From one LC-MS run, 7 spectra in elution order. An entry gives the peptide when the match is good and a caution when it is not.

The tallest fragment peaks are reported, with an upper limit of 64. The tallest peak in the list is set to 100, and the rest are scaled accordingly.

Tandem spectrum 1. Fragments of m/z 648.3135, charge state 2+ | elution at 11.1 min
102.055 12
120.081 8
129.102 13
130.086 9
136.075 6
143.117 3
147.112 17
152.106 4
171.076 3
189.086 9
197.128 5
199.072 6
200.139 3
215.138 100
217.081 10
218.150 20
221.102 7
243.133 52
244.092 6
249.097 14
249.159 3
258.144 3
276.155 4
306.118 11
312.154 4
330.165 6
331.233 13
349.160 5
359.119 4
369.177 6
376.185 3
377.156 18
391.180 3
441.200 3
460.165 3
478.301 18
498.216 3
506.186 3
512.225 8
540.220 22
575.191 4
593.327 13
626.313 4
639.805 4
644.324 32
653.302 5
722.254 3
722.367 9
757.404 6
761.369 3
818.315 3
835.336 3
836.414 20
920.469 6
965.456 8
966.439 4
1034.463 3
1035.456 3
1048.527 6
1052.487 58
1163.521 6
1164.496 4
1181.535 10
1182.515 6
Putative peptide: LESENEDFLAK via the M+1 peak 99%
Theoretical neutral mass: 1293.6089 Da
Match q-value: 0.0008
Residues the ladder does not order: none
Annotation:
- 147.11: y1
- 218.15: y2
- 331.23: y3
- 478.30: y4
- 593.33: y5
- 722.37: y6
- 836.41: y7
- 965.46: y8
- 1052.49: y9
- 1181.54: y10
- 243.13: b2
- 330.17: b3
- 129.10: y1-H2O
- 130.09: y1-NH3
- 200.14: y2-H2O
- 1035.46: y9-NH3
- 1163.52: y10-H2O
- 1164.50: y10-NH3
- 312.15: b3-H2O
- 441.20: b4-H2O
- 215.14: a2
- 189.09: int ES-CO
- 199.07: int ES-H2O
- 217.08: int ES
- 244.09: int EN
- 359.12: int NED
- 376.19: int DFL
- 460.17: int ESEN
- 506.19: int NEDF
- 102.06: immonium E
- 120.08: immonium F

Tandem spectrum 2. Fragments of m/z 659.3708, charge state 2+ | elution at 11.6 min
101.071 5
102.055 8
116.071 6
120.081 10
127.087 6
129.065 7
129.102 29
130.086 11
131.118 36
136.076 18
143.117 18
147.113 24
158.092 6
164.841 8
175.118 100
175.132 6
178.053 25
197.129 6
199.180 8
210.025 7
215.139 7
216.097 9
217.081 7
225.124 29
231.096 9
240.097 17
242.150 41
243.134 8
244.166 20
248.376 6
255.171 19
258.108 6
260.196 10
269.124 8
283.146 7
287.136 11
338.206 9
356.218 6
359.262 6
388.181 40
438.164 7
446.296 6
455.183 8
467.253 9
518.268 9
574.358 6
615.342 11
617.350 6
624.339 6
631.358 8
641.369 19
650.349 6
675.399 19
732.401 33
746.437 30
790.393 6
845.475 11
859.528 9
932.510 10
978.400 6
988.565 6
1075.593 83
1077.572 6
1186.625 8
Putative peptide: IQSELATQSVLK via the M+1 peak 90%
Theoretical neutral mass: 1315.7347 Da
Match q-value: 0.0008
Residues the ladder does not order: I1-Q2
Annotation:
- 147.11: y1
- 260.20: y2
- 359.26: y3
- 446.30: y4
- 574.36: y5
- 675.40: y6
- 338.21: y6(2+)
- 746.44: y7
- 859.53: y8
- 988.57: y9
- 1075.59: y10
- 242.15: b2
- 129.10: y1-H2O
- 130.09: y1-NH3
- 1186.63: y11-NH3
- 225.12: b2-NH3
- 624.34: b6-H2O
- 650.35: precursor-NH3(2+)
- 388.18: int ATQS
- 101.07: immonium Q
- 102.06: immonium E

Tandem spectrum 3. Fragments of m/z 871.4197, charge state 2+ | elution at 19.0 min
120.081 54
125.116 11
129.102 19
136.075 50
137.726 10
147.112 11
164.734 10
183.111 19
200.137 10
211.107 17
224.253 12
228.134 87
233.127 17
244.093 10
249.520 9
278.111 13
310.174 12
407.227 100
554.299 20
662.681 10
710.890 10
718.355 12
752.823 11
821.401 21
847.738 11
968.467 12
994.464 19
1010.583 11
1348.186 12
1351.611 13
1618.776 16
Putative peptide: LNYGGELYNYFPYK via the M+1 peak 90%
Theoretical neutral mass: 1739.8195 Da
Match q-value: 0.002
Residues the ladder does not order: L1-N2, Y3-L7, Y8-Y10
Annotation:
- 147.11: y1
- 310.17: y2
- 407.23: y3
- 554.30: y4
- 994.46: y7
- 228.13: b2
- 129.10: y1-H2O
- 211.11: b2-NH3
- 200.14: a2
- 244.09: int GGE
- 278.11: int NY
- 120.08: immonium F
- 136.08: immonium Y

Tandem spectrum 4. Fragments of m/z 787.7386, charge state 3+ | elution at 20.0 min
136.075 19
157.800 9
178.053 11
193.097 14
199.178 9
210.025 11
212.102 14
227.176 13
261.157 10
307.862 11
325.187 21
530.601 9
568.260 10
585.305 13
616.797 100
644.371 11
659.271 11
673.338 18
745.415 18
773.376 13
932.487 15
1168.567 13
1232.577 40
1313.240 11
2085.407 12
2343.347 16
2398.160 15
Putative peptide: GYDPNLIQILPGM(+15.99)GETGEALVR via the M+2 peak 60%; something else 40%
Annotation:
- 644.37: y6
- 745.42: y7
- 1232.58: y12
- 616.80: y12(2+)
- 673.34: y13(2+)
- 773.38: b7
- 193.10: a2
- 199.18: int LI-CO
- 212.10: int PN
- 227.18: int LI
- 325.19: int PNL
- 136.08: immonium Y

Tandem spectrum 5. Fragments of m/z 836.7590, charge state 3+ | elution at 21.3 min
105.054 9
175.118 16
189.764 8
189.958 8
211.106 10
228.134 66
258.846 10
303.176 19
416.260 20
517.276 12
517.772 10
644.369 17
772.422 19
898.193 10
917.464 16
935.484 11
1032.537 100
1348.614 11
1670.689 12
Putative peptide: INIDSFNIIQSNDPYQEVLQR via the M+2 peak 90%
Theoretical neutral mass: 2505.2500 Da
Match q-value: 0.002
Residues the ladder does not order: I1-N2, I3-I8, I9-Q10, S11-D13, E17-V18
Annotation:
- 175.12: y1
- 303.18: y2
- 416.26: y3
- 644.37: y5
- 772.42: y6
- 935.48: y7
- 1032.54: y8
- 1348.61: y11
- 228.13: b2
- 917.46: b8
- 211.11: b2-NH3

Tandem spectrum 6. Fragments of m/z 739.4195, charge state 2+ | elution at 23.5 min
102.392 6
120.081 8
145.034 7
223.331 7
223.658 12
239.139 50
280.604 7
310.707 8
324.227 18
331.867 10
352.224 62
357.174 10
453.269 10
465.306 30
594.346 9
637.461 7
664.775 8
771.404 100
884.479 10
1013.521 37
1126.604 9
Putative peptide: (+27.99)-LPLIEIPSNNIAR 40%; something else 60%
Annotation:
- 771.40: y7
- 884.48: y8
- 1013.52: y9
- 1126.60: y10
- 239.14: b2
- 352.22: b3
- 465.31: b4
- 594.35: b5
- 324.23: a3
- 453.27: int PLIE

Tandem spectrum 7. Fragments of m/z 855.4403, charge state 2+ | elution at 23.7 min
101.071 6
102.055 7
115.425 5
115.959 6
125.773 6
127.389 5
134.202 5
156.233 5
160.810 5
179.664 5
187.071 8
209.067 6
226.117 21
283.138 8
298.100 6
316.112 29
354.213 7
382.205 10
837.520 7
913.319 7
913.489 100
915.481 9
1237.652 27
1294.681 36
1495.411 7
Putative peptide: EGEVGPQVPFFSLFR via the M+1 peak 90%
Theoretical neutral mass: 1707.8621 Da
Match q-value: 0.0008
Residues the ladder does not order: E1-G2, P6-V8, P9-R15
Annotation:
- 913.49: y7
- 1237.65: y10
- 1294.68: y11
- 187.07: b2
- 316.11: b3
- 298.10: b3-H2O
- 102.06: a1
- 226.12: int PQ
- 283.14: int GPQ
- 382.21: int VGPQ
- 101.07: immonium Q

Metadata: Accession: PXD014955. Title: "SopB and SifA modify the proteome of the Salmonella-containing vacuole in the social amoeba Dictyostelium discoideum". Species in the dataset: Dictyostelium discoideum and Salmonella enterica subsp. enterica serovar Typhimurium str. 14028S. The study asks how the Salmonella Typhimurium effectors SopB and SifA remodel the Salmonella-containing vacuole in the amoeba Dictyostelium discoideum. Fractions enriched in the vacuoles were isolated from amoebae infected with wild-type, sopB or sifA bacteria and analysed by gel-fractionated shotgun proteomics. Experimental condition: fraction: gel slice 1. Peptides were generated by digestion with trypsin. Instrument used: Q Exactive. Fragmentation used: HCD.